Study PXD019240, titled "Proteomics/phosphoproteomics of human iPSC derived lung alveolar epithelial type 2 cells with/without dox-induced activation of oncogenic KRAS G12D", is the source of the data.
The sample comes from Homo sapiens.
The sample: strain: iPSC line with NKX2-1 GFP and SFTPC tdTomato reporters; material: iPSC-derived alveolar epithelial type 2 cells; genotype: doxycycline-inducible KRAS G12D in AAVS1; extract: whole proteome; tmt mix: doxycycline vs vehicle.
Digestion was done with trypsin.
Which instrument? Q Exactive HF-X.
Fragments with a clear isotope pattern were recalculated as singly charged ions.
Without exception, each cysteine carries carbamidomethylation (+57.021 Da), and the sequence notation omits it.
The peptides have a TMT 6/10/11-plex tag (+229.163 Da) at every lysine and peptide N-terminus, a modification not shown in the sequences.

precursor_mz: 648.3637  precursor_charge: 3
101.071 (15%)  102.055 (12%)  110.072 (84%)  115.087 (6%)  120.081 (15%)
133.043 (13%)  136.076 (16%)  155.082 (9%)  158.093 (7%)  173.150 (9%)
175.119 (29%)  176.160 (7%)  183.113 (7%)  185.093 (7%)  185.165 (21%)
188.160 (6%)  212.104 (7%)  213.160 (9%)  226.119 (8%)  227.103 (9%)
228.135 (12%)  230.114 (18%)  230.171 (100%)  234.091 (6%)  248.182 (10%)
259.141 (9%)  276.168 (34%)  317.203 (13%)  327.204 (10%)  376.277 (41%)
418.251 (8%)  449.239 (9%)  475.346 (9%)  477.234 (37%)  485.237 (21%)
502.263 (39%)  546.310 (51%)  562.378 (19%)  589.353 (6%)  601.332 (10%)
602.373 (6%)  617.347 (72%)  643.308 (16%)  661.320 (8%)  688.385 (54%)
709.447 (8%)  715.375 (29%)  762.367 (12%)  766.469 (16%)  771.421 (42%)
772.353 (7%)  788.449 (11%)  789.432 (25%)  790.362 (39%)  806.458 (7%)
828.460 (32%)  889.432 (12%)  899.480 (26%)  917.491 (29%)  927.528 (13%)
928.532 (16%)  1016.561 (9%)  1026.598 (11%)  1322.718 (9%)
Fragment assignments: [(175.119, "y1"), (276.168, "y2"), (502.263, "y4"), (601.332, "y5"), (715.375, "y6"), (828.460, "y7"), (927.528, "y8"), (1026.598, "y9"), (317.203, "b1"), (418.251, "b2"), (546.310, "b3"), (617.347, "b4"), (688.385, "b5"), (789.432, "b6"), (917.491, "b7"), (1016.561, "b8"), (158.093, "y1-NH3"), (259.141, "y2-NH3"), (485.237, "y4-NH3"), (771.421, "b6-H2O"), (899.480, "b7-H2O"), (589.353, "a4"), (185.165, "int VL-CO"), (212.104, "int TQ-H2O"), (213.160, "int VL"), (227.103, "int PE"), (228.135, "int QV"), (230.114, "int TQ"), (327.204, "int QVV"), (101.071, "imm Q"), (102.055, "imm E"), (230.171, "cleaved tag")]
Interpretation: STQAATQVVLNVPETR, 99%
Calculated monoisotopic mass: 1942.0686 Da; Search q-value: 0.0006; Precursor neutral mass: 1942.069 Da